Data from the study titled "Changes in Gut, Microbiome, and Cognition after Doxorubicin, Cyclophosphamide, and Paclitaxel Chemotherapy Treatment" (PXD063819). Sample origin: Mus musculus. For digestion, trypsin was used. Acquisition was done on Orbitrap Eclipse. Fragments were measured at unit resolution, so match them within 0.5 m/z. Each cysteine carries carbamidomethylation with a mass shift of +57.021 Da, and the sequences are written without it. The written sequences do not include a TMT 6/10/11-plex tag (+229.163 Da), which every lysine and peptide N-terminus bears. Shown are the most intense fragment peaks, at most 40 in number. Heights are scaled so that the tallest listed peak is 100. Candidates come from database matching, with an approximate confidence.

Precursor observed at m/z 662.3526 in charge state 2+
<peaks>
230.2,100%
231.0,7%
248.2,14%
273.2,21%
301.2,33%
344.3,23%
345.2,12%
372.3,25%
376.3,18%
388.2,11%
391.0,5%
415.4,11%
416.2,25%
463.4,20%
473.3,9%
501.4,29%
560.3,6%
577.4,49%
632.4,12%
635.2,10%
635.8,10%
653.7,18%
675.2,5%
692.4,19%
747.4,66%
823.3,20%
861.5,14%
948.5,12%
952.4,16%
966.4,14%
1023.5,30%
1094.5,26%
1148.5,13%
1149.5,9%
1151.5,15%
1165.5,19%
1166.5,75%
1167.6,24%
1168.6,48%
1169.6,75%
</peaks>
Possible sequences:
1. AAEMDNSK	0.99
Cleavages seen: 7 of 7
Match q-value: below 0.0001
Source protein: Adhesion G-protein coupled receptor G7 (Adgrg7, Q8BM96)
Order not fixed by the main ion series: none
Explained peaks:
273.2: a1
301.2: b1
344.3: a2
372.3: b2
376.3: y1
463.4: y2
473.3: a3
501.4: b3
560.3: y3-NH3
577.4: y3
632.4: b4
692.4: y4
747.4: b5
823.3: y5
861.5: b6
948.5: b7
952.4: y6
1023.5: y7